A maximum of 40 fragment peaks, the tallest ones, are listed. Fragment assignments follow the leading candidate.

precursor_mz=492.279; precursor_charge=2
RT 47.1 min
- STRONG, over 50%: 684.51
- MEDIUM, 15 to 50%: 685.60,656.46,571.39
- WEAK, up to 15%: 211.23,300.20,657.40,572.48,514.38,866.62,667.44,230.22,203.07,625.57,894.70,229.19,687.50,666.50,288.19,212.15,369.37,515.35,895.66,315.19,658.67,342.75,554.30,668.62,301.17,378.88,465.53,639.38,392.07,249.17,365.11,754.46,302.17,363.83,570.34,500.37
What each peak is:
m/z 684.51: y6
m/z 571.39: b5
m/z 894.70: b8
m/z 211.23: b2-H2O
m/z 656.46: a6
m/z 866.62: a8
m/z 300.20: b3 or y3
m/z 572.48: b5 13C
m/z 685.60: y6 13C
Suggested sequence: DIADRLLPA
Certainty: likely
Not ruled out: DIADRLPLA, long shot
The order of two neighbouring residues is in doubt.
Precursor neutral mass: 982.543 Da

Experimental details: Biological source: Arabidopsis thaliana. Digested with trypsin. Instrument and fragmentation method: Orbitrap Fusion, HCD. The fragment scans are low resolution (about ±0.5 m/z).